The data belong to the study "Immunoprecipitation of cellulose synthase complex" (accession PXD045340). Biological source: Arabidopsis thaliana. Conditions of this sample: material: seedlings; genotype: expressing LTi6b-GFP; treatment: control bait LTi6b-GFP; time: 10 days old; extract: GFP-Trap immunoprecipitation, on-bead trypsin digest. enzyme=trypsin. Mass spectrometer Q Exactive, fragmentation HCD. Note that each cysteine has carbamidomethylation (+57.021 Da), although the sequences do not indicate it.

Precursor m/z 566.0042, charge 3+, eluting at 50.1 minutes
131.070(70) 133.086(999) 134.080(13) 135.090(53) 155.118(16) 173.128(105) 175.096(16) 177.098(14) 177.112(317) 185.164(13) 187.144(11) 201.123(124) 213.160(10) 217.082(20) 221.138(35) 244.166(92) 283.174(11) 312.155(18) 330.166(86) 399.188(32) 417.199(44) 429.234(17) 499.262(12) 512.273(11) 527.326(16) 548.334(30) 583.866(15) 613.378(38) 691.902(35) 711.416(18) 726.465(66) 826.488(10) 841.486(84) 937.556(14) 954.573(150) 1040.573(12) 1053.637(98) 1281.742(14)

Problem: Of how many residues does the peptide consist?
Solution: It has 15 residues.

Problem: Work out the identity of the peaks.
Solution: [(244.166, "y2 +PK"), (613.378, "y5 +NRV"), (726.465, "y6 +I"), (841.486, "y7 +D"), (954.573, "y8 +I"), (1053.637, "y9 +V"), (527.326, "y9^2"), (583.866, "y10^2 +I"), (1281.742, "y11 +D"), (691.902, "y12^2 +T"), (201.123, "b2 +LS"), (937.556, "y8-NH3"), (512.273, "b5-H2O"), (173.128, "a2"), (312.155, "int LTD-H2O"), (330.166, "int LTD"), (417.199, "int SLTD"), (429.234, "int TDIV"), (499.262, "int DINR")]

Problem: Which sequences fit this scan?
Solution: LSLTDIVIDINRVPK (very strong)

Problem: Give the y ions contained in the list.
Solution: y2, y5, y6, y7, y8, y9, y10, y11 and y12.

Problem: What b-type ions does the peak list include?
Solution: b2.